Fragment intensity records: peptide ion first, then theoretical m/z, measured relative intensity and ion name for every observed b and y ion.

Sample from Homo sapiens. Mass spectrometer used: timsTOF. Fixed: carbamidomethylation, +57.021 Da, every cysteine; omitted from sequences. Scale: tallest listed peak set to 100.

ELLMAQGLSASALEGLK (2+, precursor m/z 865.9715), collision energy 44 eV
243.134|34.9(b2) 317.218|39.7(y3)
356.218|21.2(b3) 446.261|25.9(y4)
487.258|91.6(b4) 558.296|46.0(b5)
630.382|40.7(y6) 686.354|25.4(b6)
717.414|22.2(y7) 743.376|100.0(b7)
788.451|39.7(y8) 856.460|29.1(b8)
875.483|33.9(y9) 943.492|24.9(b9)
988.567|23.3(y10) 1045.589|74.6(y11)
1173.647|40.7(y12) 1244.684|5.8(y13)
1375.725|22.2(y14) 1414.725|13.8(b14)

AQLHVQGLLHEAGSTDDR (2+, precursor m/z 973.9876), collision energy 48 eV
290.146|96.5(y2) 450.246|83.7(b4)
549.314|46.5(b5) 650.274|73.2(y6)
721.311|51.2(y7) 734.394|46.5(b7)
847.478|48.8(b8) 850.354|100.0(y8)
1097.621|74.4(b10) 1100.497|58.2(y10)
1270.602|66.3(y12)

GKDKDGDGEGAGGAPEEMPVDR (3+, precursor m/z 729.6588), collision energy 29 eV
486.267|25.2(y4) 486.726|88.6(y8++)
515.725|43.1(b11++) 522.245|100.0(y9++)
544.273|40.6(b5) 572.747|63.4(b13++)
579.266|99.2(y11++) 608.265|60.2(b14++)
617.308|76.4(y5) 643.296|76.4(y13++)
746.350|28.5(y6) 785.834|61.8(b17++)
875.393|56.9(y7) 959.406|47.1(b10)
972.445|51.2(y8) 1215.524|17.9(b14)

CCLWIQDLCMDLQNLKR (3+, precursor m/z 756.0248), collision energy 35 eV
303.214|45.3(y2) 321.069|74.5(b2)
386.245|78.1(y6++) 434.153|51.8(b3)
530.341|27.7(y4) 620.232|97.8(b4)
645.836|45.3(y10++) 658.399|21.2(y5)
733.316|35.0(b5) 767.379|100.0(y12++)
771.484|39.4(y6) 823.921|56.2(y13++)
861.375|45.3(b6) 886.510|32.8(y7)
916.961|36.5(y14++) 973.503|78.8(y15++)
976.402|52.5(b7) 1017.551|31.4(y8)
1177.582|32.1(y9)

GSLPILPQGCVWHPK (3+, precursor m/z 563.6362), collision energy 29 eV
381.224|55.1(y3) 506.245|61.8(y8++)
554.771|100.0(y9++) 567.304|50.7(y4)
611.313|66.2(y10++) 666.372|44.1(y5)
667.856|47.8(y11++) 716.382|58.8(y12++)
883.424|16.2(y7) 1011.483|7.4(y8)
1108.536|45.6(y9)

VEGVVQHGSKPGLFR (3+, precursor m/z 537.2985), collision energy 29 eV
229.118|22.7(b2) 286.140|20.4(b3)
295.176|33.1(y5++) 385.208|43.5(b4)
492.293|27.1(y4) 499.780|40.5(y9++)
511.275|33.4(b10++) 563.809|34.9(y10++)
589.346|44.6(y5) 612.335|20.8(b6)
613.344|61.3(y11++) 662.878|27.9(y12++)
691.389|100.0(y13++) 717.441|18.2(y6)
755.910|50.5(y14++) 804.473|45.7(y7)
806.416|19.3(b8) 861.494|24.2(y8)
998.553|22.3(y9) 1021.543|12.6(b10)